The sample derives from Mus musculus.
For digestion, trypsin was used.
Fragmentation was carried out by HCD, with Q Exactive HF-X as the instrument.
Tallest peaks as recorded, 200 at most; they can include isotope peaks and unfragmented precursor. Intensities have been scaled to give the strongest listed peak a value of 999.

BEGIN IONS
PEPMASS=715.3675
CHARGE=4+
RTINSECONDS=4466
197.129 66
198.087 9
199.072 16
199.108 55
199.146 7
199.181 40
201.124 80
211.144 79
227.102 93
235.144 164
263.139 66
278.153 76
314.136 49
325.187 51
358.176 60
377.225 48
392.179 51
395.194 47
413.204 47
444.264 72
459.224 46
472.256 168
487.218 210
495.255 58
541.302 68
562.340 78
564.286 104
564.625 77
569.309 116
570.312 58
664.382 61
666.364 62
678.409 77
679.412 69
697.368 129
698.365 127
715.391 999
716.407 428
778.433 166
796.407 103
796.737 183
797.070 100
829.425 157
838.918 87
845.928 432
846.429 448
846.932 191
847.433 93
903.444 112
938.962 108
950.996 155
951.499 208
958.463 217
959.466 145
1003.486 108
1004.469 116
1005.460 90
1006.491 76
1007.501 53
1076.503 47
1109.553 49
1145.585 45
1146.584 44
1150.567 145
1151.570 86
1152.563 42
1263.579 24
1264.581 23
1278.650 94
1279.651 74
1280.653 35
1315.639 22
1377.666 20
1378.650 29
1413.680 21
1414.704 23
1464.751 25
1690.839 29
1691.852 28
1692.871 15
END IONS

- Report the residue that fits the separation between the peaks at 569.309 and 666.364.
  The step is 97.055; proline (P) has residue mass 97.053 and matches it.

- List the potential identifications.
  GPVFAPPYEPLPESVKFYYDGKVMK - 0.98

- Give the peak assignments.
  197.129 PV internal, 199.108 EP-CO internal, 211.144 PL internal, 227.102 EP internal, 278.153 y2, 314.136 PES internal, 358.176 PPY internal, 377.225 y3, 413.204 PESV internal, 444.264 a5, 472.256 b5, 487.218 PPYE internal, 541.302 PESVK internal, 562.340 y5, 564.286 y14+++, 564.625 y14+++ isotope, 569.309 b6, 570.312 b6 isotope, 666.364 b7, 796.407 y20+++, 796.737 y20+++ isotope, 797.070 y20+++ 2nd isotope, 829.425 b8, 845.928 y14++, 846.429 y14++ isotope, 846.932 y14++ 2nd isotope, 847.433 y14++ 3rd isotope, 950.996 y16++, 951.499 y16++ isotope, 958.463 b9, 959.466 b9 isotope, 1003.486 y8, 1145.585 y19++, 1150.567 y9, 1151.570 y9 isotope, 1152.563 y9 2nd isotope, 1278.650 y10, 1279.651 y10 isotope, 1280.653 y10 2nd isotope, 1464.751 y12, 1690.839 y14, 1691.852 y14 isotope